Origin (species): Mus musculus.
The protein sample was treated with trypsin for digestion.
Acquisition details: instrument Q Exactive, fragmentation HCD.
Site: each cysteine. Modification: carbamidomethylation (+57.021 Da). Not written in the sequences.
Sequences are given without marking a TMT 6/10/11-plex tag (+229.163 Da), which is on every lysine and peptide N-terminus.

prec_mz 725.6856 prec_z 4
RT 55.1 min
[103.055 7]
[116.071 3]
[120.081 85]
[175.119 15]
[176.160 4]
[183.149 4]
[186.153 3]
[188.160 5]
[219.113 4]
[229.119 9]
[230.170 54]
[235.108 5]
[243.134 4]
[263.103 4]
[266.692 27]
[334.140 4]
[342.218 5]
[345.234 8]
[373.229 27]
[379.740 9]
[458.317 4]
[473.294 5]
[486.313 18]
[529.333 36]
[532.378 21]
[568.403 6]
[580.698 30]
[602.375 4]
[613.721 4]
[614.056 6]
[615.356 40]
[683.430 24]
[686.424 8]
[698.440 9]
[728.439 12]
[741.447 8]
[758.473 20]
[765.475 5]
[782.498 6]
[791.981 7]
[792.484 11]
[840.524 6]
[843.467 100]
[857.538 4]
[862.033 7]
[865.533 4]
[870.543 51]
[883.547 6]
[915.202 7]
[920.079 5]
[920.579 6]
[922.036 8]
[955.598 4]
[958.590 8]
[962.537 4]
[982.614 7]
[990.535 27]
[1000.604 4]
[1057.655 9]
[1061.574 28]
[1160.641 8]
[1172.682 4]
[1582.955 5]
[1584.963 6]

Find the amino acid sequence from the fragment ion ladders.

With a charge of 4+, the precursor at m/z 725.6856 amounts to 2898.713 Da as a neutral molecule.

We read the y series from the C-terminus, starting from water plus a proton (19.018):
y1 175.119: +156.101 = R
y2 532.378: +357.259 = K(+229.16)
y4 758.473: +226.095 = maybe E + P; order not shown
y5 857.538: +99.065 = V
y6 958.590: +101.052 = T
y7 1057.655: +99.065 = V
y8 1172.682: +115.027 = D
Last y ion to whole peptide (MH+): 1727.04 = an unread stretch

b series, read from the N-terminus, starting from a proton (1.007):
b1 373.229: +372.222 = E(+14.02) with the terminal +229.16
b2 486.313: +113.084 = L/I
b3 615.356: +129.043 = E
b4 728.439: +113.083 = L/I
b5 843.467: +115.028 = D
b6 990.535: +147.068 = F
b7 1061.574: +71.039 = A
b8 1160.641: +99.067 = V

From b 1160.641, y 1172.682 and the neutral mass: 567.40 = an unread stretch

That gives E[Methyl]LELDFAV[gap 567.40]DVTV[gap 226.095]KR; these steps do not settle the rest. I and L are not distinguished.

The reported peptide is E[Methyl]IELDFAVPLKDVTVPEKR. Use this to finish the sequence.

The gap of 567.40 is PLK[TMT6plex], calculated 567.395.
The gap of 226.095 is PE, calculated 226.095.
Total: 2898.704 Da calculated, 2898.713 Da from the precursor.

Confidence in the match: good
Identified fragments: 175.12 y1, 532.38 y2, 266.69 y2++, 758.47 y4, 379.74 y4++, 857.54 y5, 958.59 y6, 1057.66 y7, 529.33 y7++, 1172.68 y8, 765.48 y9++, 870.54 y11++, 580.70 y11+++, 920.08 y12++, 613.72 y12+++, 955.60 y13++, 686.42 y14+++, 373.23 b1, 486.31 b2, 615.36 b3, 728.44 b4, 843.47 b5, 990.54 b6, 1061.57 b7, 1160.64 b8, 922.04 b12++, 741.45 y4-NH3, 862.03 y11-NH3++, 345.23 a1, 458.32 a2, 962.54 a6, 219.11 internal-FA, 229.12 internal-LD, 235.11 internal-DF-CO, 243.13 internal-IE, 263.10 internal-DF, 334.14 internal-DFA, 473.29 internal-KD, 568.40 internal-PLK, 683.43 internal-PLKD, 782.50 internal-PLKDV, 883.55 internal-PLKDVT, 120.08 F immonium, 230.17 tag ion, 614.06 y12+++ iso1, 920.58 y12++ iso1